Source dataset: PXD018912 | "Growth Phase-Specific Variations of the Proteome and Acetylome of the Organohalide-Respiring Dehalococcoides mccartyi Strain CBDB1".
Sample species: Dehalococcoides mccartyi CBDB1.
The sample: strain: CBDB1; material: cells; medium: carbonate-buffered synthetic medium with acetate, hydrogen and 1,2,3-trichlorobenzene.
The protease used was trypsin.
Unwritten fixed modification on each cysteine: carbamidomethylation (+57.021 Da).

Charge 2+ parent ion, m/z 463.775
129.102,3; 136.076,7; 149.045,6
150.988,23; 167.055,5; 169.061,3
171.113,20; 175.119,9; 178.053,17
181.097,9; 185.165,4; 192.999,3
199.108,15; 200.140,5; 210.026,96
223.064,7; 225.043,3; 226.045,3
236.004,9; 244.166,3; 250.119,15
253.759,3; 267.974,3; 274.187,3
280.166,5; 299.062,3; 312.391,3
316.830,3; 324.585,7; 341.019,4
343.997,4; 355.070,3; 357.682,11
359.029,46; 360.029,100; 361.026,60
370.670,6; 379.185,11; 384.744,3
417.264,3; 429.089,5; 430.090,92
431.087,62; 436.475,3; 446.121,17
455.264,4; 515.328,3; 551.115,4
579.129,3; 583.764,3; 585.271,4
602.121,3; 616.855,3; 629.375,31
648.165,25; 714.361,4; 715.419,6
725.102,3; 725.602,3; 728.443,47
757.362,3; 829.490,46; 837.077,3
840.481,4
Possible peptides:
1. PTVNQLVR (0.99)
Theoretical neutral mass: 925.5345 Da
Explained intensity: 21%
Bonds covered: 6 of 7
Ions assigned: 171.113 a2 | 175.119 y1 | 181.097 b2-18 | 199.108 b2 | 274.187 y2 | 280.166 b3-18 | 455.264 prec-17^2 | 515.328 y4 | 629.375 y5 | 728.443 y6 | 829.490 y7